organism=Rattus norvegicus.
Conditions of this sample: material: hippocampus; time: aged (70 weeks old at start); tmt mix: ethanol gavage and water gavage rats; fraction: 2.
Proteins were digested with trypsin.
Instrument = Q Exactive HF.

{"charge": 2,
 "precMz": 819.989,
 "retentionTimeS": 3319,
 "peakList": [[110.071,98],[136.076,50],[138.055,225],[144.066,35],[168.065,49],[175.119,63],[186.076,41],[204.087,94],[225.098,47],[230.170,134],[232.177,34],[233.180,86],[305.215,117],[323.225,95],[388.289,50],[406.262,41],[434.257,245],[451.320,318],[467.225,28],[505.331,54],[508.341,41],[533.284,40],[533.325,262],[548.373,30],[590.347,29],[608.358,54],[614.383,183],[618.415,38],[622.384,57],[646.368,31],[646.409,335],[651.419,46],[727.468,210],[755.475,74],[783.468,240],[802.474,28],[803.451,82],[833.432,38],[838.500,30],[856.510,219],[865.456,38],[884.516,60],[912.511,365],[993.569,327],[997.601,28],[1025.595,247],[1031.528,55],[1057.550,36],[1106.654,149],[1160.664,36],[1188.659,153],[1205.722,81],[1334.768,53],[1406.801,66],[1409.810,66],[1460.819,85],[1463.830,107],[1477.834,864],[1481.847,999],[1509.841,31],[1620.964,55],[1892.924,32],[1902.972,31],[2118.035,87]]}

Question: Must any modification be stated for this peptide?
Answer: Yes. Modification entry: a TMTpro tag on the N-terminus and a TMTpro tag on K8.

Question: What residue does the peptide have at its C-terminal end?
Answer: The residue is lysine (K).

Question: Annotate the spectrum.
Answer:
mz,ion
451.32,y1 +K(+304.21)
614.38,y2 +Y
727.47,y3 +L
856.51,y4 +E
993.57,y5 +H
1106.65,y6 +L
1205.72,y7 +V
434.26,b1 +(+304.21)-E
533.33,b2 +V
646.41,b3 +L
783.47,b4 +H
912.51,b5 +E
1025.60,b6 +L
1188.66,b7 +Y
838.50,y4-H2O
406.26,a1
505.33,a2
618.42,a3
755.48,a4
884.52,a5
997.60,a6
1160.66,a7
110.07,imm H
136.08,imm Y
305.22,intact tag

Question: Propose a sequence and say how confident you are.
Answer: (+304.21)-EVLHELYK(+304.21)
Match confidence: 99%

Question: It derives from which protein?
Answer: V-type proton ATPase subunit C 1 (Atp6v1c1, Q5FVI6), residues 333 to 340 (shared; other genes: 2).